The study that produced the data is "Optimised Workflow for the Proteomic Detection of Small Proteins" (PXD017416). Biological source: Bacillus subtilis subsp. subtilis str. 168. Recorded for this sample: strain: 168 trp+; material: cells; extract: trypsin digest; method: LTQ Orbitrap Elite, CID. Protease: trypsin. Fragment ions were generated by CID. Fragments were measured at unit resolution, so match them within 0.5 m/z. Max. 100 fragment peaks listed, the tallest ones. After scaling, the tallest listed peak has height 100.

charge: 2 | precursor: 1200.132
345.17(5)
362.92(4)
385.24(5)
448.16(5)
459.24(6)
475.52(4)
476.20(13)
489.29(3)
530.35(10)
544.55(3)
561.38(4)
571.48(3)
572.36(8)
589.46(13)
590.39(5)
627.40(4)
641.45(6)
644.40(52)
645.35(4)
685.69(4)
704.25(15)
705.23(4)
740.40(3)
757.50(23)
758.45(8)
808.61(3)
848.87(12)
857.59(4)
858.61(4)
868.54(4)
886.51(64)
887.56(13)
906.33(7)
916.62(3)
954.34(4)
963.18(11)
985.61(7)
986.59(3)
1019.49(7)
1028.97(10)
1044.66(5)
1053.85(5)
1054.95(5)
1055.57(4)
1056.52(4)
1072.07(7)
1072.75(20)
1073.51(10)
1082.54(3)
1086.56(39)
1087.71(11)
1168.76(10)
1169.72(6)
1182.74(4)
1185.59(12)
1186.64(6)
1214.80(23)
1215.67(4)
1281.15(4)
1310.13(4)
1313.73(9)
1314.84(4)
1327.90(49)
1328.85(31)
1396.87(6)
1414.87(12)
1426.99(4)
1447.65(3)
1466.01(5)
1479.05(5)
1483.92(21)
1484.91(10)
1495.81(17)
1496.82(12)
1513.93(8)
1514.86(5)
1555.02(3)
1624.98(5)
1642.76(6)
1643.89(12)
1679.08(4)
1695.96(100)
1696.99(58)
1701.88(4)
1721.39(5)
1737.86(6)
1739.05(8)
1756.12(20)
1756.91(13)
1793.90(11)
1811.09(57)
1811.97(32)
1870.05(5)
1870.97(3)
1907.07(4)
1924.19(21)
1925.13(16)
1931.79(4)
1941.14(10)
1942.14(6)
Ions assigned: {"y_6": 530.35, "y_7": 644.40, "y_8": 757.50, "y_9": 886.51, "y_10": 985.61, "y_11": 1086.56, "y_12": 1214.80, "y_13": 1327.90, "y_14": 1426.99, "y_15": 1483.92, "y_17": 1695.96, "y_17^2+": 848.87, "y_18": 1811.09, "y_19": 1924.19, "b_4": 476.20, "b_5": 589.46, "b_6": 704.25, "b_8": 916.62, "b_10": 1072.75, "b_11": 1185.59, "b_12": 1313.73, "b_13": 1414.87, "b_14": 1513.93, "b_15": 1642.76, "b_16": 1756.12, "b_17": 1870.05, "b_18": 1941.14, "y_4-17": 385.24, "y_7-17": 627.40, "y_9-18": 868.54, "y_15-18": 1466.01, "y_17-17": 1679.08, "y_18-17": 1793.90, "y_19-17": 1907.07, "b_5-18": 571.48, "b_13-18": 1396.87, "b_14-18": 1495.81, "b_15-18": 1624.98, "b_16-17": 1739.05, "a_5": 561.38, "a_10": 1044.66, "b_5 M+1": 590.39, "y_7 M+1": 645.35, "b_6 M+1": 705.23, "y_8 M+1": 758.45, "y_9 M+1": 887.56, "y_10 M+1": 986.59, "y_11 M+1": 1087.71, "b_11 M+1": 1186.64, "y_12 M+1": 1215.67, "b_12 M+1": 1314.84, "y_13 M+1": 1328.85, "y_15 M+1": 1484.91, "b_14 M+1": 1514.86, "y_17 M+1": 1696.99, "y_18 M+1": 1811.97, "b_17 M+1": 1870.97, "y_19 M+1": 1925.13, "b_18 M+1": 1942.14}
Hits: {"[Carbamidomethyl]-GTFIIDPDGVIQTVEINAGGIGR": "60%"}
Precursor neutral mass: 2398.249 Da